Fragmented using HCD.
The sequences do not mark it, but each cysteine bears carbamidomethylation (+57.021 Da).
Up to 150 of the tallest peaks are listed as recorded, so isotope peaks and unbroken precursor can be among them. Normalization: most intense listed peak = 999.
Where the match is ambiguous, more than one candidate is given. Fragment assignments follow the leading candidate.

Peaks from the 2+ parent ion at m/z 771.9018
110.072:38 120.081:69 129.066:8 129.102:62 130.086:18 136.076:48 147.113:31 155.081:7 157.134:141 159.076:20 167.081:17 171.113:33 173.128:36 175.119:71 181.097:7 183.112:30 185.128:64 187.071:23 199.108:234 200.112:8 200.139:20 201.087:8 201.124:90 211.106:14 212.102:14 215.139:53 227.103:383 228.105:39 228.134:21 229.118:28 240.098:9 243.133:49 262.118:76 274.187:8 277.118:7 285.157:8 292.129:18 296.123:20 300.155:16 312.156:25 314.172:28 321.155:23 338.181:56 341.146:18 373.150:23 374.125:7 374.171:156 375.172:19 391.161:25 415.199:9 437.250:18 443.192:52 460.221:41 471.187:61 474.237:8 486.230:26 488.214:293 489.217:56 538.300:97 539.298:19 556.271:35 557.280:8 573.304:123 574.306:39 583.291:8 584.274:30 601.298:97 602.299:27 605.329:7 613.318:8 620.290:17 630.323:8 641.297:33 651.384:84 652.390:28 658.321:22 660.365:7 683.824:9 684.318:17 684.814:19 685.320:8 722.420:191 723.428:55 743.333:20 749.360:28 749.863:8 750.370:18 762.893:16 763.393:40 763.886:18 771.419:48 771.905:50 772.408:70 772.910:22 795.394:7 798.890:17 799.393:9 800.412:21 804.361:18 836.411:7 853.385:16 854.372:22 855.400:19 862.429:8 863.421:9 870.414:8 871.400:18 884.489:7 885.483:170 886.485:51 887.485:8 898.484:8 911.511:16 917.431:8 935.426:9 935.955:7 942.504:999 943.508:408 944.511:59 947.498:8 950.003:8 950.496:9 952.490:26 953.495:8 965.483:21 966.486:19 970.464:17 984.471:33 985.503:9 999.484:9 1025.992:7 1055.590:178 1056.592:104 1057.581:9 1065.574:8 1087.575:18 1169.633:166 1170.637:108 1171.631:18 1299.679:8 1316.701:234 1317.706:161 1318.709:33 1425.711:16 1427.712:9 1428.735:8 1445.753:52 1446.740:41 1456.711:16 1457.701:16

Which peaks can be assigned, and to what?
  175.119 y1
  338.181 y2
  437.250 y3
  538.300 y4
  651.384 y5
  722.420 y6
  885.483 y7
  942.504 y8
  1055.590 y9
  1169.633 y10
  1316.701 y11
  1445.753 y12
  227.103 b2
  374.171 b3
  488.214 b4
  601.298 b5
  658.321 b6
  321.155 y2-NH3
  1299.679 y11-NH3
  471.187 b4-NH3
  583.291 b5-H2O
  584.274 b5-NH3
  641.297 b6-NH3
  804.361 b7-NH3
  199.108 a2
  460.221 a4
  573.304 a5
  630.323 a6
  762.893 p-H2O²⁺
  763.393 p-NH3²⁺
  771.905 p²⁺
  157.134 int AI-CO
  171.113 int IG
  173.128 int TV-CO
  183.112 int TV-H2O
  185.128 int AI
  200.139 int NI-CO
  201.124 int TV
  215.139 int IT
  228.134 int NI
  262.118 int FN
  277.118 int EF
  285.157 int NIG
  292.129 int GYA
  373.150 int EFN-H2O
  391.161 int EFN
  120.081 immonium F
  136.076 immonium Y
  200.112 a2 13C
  228.105 b2 13C
  375.172 b3 13C
  489.217 b4 13C
  574.306 a5 13C
  602.299 b5 13C
  652.390 y5 13C
  723.428 y6 13C
  772.408 p²⁺ 13C
  772.910 p²⁺ 13C2
  886.485 y7 13C
  887.485 y7 13C2
  943.508 y8 13C
  944.511 y8 13C2
  1056.592 y9 13C
  1170.637 y10 13C
  1171.631 y10 13C2
  1317.706 y11 13C
  1318.709 y11 13C2

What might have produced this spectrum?
- PEFNIGYAITVYR: very high, 99%

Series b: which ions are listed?
b2, b3, b4, b5 and b6.

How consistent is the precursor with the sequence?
+0.8 ppm, based on a calculated m/z of 771.9012.

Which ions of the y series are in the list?
y1, y2, y3, y4, y5, y6, y7, y8, y9, y10, y11 and y12.